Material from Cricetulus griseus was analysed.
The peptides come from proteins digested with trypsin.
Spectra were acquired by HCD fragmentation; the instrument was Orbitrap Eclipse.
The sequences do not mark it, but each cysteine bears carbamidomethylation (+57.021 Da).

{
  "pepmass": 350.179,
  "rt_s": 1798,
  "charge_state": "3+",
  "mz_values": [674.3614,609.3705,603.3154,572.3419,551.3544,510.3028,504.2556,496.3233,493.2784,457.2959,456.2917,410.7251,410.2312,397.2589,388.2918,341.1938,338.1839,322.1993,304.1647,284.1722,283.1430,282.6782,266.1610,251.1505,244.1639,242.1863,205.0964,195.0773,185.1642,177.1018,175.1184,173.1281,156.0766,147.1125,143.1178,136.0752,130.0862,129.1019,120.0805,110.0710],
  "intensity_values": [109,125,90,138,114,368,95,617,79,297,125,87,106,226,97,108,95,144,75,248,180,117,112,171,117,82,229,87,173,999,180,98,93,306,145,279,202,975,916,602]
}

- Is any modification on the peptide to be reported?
  Yes, the peptide has oxidation on M4.

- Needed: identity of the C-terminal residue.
  K, lysine.

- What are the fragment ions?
  - 129.10: y1-H2O
- 110.07: immonium H
- 147.11: y1
- 136.08: immonium Y
- 130.09: y1-NH3
- 143.12: a2
- 674.36: y6
- 341.19: y3
- 504.26: y4

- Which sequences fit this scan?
  VAGM[Oxidation]AVYHGK
How sure: probable
Lower-ranked matches: VAGM[Oxidation]AVYGHK - outside chance
Two adjacent residues could be the other way round.

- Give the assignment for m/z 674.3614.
  At m/z 674.3614 the ion is y6, which denotes the last 6 residues (AVYHGK), charge 1+.

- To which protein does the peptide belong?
  HECT-type E3 ubiquitin transferase (I79_000157, G3GRK8), residues 756 to 765; it is shared, with other genes numbering 2.

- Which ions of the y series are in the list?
  y1, y3, y4 and y6.

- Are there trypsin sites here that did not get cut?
  None present.